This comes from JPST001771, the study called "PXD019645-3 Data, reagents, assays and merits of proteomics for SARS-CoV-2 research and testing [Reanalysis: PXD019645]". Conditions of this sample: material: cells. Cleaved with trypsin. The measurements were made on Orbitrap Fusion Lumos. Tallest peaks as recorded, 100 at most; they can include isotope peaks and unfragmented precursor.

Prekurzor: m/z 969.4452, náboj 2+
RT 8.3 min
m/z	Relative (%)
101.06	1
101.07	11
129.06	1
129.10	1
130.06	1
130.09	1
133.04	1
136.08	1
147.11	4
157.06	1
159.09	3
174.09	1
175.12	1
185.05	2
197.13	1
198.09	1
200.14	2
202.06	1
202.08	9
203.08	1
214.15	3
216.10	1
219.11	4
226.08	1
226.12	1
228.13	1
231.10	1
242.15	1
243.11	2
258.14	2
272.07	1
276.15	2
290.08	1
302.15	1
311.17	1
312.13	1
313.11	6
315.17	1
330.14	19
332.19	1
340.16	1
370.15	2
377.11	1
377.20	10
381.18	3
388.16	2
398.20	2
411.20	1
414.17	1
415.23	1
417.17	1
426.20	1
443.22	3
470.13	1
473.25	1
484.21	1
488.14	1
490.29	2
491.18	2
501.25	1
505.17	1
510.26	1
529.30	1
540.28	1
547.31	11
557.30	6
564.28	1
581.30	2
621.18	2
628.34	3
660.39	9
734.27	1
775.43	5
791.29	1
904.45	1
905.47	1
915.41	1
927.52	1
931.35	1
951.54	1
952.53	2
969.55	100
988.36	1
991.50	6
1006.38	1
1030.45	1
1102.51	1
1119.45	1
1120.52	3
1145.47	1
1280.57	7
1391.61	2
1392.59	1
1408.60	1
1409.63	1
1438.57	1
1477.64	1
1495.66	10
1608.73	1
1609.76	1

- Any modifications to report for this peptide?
  The answer is yes: carbamidomethylation on C7.

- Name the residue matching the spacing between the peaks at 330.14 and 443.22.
  The difference is 113.08, which corresponds to leucine or isoleucine (L/I), residue mass 113.08.

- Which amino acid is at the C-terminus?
  Residue: lysine (K).

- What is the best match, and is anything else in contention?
  SNQISQC[Carbamidomethyl]ESEDLGITEK, probability 99%

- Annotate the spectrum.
  101.07 = Q immonium | 129.10 = y1-H2O | 130.09 = y1-NH3 | 133.04 = C(cam) immonium | 147.11 = y1 | 174.09 = a2 | 185.05 = b2-NH3 | 198.09 = internal SQ-H2O | 202.08 = b2 | 203.08 = b2+i | 214.15 = internal QI-CO | 216.10 = internal SQ | 231.10 = internal TE | 242.15 = internal QI | 243.11 = internal NQ | 258.14 = y2-H2O | 272.07 = internal C[Carbamidomethyl]E-H2O | 276.15 = y2 | 290.08 = internal C[Carbamidomethyl]E | 302.15 = a3 | 312.13 = b3-H2O | 313.11 = b3-NH3 | 330.14 = b3 | 377.11 = internal C[Carbamidomethyl]ES | 377.20 = y3 | 415.23 = a4 | 426.20 = b4-NH3 | 443.22 = b4 | 490.29 = y4 | 505.17 = internal SQC[Carbamidomethyl]E | 529.30 = y5-H2O | 547.31 = y5 | 660.39 = y6 | 775.43 = y7 | 904.45 = y8 | 991.50 = y9 | 1102.51 = y10-H2O | 1120.52 = y10 | 1280.57 = y11 | 1391.61 = y12-NH3 | 1477.64 = y13-H2O | 1495.66 = y13 | 1608.73 = y14